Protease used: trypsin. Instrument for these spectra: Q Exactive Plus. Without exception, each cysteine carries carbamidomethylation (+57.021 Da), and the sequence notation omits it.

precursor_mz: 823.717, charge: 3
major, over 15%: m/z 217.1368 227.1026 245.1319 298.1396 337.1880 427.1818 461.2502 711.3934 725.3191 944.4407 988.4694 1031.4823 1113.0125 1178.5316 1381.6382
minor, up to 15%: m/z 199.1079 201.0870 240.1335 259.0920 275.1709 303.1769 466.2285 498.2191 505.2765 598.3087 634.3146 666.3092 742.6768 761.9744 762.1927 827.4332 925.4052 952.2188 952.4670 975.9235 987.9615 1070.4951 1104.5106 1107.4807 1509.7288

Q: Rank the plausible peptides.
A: IMYSSSQYKPDVDEDLHWAGK (prob. 99%)

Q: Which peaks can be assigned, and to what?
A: 217.14 is a2; 245.13 is b2; 275.17 is y3; 427.18 is int(PDVD); 461.25 is y4; 598.31 is y5; 711.39 is y6; 944.44 is y16²⁺; 987.96 is y17²⁺; 988.47 is y17²⁺ 13C; 1031.48 is y18²⁺; 1070.50 is y9; 1113.01 is y19²⁺; 1178.53 is y20²⁺; 1381.64 is y12; 1509.73 is y13